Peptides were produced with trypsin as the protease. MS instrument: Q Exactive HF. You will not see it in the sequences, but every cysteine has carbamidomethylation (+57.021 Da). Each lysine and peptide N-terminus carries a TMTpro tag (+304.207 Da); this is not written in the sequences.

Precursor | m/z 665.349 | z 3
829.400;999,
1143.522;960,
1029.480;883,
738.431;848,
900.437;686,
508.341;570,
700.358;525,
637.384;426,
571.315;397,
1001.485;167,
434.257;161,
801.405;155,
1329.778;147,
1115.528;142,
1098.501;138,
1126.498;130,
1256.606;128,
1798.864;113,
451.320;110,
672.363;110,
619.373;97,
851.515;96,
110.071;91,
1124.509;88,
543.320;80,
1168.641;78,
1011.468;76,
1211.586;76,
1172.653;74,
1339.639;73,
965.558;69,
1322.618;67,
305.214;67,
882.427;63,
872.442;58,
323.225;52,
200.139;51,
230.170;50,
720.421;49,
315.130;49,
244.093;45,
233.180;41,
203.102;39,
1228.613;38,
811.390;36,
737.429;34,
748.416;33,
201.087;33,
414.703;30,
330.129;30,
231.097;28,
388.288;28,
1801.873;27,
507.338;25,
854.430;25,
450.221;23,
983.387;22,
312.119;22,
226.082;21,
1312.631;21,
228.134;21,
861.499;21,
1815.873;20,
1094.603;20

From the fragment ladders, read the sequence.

At charge 3+, a precursor m/z of 665.349 gives a neutral mass of 1993.025 Da.

y fragments, read from the C-terminus, starting with one water and one proton (19.018):
y1 451.320: +432.302 = K(+304.21)
y2 508.341: +57.021 = G
y3 637.384: +129.043 = E
y4 738.431: +101.047 = T
y5 851.515: +113.084 = L/I
y6 965.558: +114.043 = N
y7 1094.603: +129.045 = E
From the final y ion to the full peptide (MH+): 899.43 = a gap of unknown composition

b series | from N-terminus | start H+ (1.007):
b1 434.257: +433.250 = E with the terminal +304.21
b2 571.315: +137.058 = H
b3 700.358: +129.043 = E
b4 829.400: +129.042 = E
b5 900.437: +71.037 = A
b6 1029.480: +129.043 = E
b7 1143.522: +114.042 = N
b8 1256.606: +113.084 = L/I

Calculated mass 1993.025 Da; matched peptide EHEEAENITEGK. Note that the steps do not separate L from I.

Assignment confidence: very high
Fragment matches:
* 451.32 = y1
* 508.34 = y2
* 637.38 = y3
* 738.43 = y4
* 851.52 = y5
* 965.56 = y6
* 1094.60 = y7
* 434.26 = b1
* 571.32 = b2
* 700.36 = b3
* 829.40 = b4
* 900.44 = b5
* 1029.48 = b6
* 1143.52 = b7
* 1256.61 = b8
* 619.37 = y3-H2O
* 720.42 = y4-H2O
* 811.39 = b4-H2O
* 882.43 = b5-H2O
* 1011.47 = b6-H2O
* 1126.50 = b7-NH3
* 1339.64 = b9-H2O
* 543.32 = a2
* 672.36 = a3
* 801.41 = a4
* 872.44 = a5
* 1001.49 = a6
* 1115.53 = a7
* 1228.61 = a8
* 200.14 = int(NI-CO)
* 201.09 = int(EA)
* 203.10 = int(TE-CO)
* 226.08 = int(EN-H2O)
* 228.13 = int(NI)
* 231.10 = int(TE)
* 244.09 = int(EN)
* 312.12 = int(EEA-H2O)
* 315.13 = int(AEN)
* 330.13 = int(EEA)
* 110.07 = imm H
* 305.21 = whole tag